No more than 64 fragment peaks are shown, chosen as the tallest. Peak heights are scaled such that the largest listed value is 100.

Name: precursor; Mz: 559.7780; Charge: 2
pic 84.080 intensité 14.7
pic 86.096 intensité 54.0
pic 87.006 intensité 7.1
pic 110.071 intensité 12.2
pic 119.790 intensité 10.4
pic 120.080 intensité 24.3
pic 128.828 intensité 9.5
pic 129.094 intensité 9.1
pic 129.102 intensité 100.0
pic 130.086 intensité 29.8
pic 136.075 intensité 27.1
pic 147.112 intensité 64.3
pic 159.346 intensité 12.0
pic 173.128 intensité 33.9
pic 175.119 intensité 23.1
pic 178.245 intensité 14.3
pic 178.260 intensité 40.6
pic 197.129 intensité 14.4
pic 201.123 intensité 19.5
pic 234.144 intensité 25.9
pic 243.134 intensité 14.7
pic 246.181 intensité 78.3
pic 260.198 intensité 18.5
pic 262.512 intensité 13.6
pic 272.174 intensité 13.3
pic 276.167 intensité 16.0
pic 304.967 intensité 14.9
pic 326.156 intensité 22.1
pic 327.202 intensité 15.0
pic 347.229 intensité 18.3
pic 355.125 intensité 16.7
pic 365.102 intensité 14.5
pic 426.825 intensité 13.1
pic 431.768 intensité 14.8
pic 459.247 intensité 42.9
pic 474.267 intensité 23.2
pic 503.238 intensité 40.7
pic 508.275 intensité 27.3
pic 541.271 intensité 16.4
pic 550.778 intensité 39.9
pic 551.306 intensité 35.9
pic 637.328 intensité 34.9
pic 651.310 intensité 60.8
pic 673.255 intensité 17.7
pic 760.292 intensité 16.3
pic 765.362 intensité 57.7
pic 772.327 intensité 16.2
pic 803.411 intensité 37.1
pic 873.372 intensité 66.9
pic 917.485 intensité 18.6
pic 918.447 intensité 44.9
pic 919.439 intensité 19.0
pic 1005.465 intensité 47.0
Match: LSDSAHFDVK
ID confidence: 99%
Other candidates: none
Precursor mass error: +0.9 ppm; Matched intensity: 49%; Bond coverage: 6 of 9; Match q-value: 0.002
Labelled peaks: y1-H2O (129.102), y2 (246.181), b8 (873.372), y1 (147.112), Imm-L/I (86.096), y9 (1005.465), y8 (918.447), y9 2+ (503.238), prec-H2O 2+ (550.778), y7 (803.411), a2 (173.128), y1-NH3 (130.086), y4 (508.275), Imm-F (120.080), b2 (201.123), Imm-K-NH3 (84.080), Imm-H (110.071)

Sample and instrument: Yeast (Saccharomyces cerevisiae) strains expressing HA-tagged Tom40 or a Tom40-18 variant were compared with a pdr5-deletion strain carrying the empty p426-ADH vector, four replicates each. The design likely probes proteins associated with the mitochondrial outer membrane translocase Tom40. Digestion was done with trypsin. Note that fragmentation was by HCD.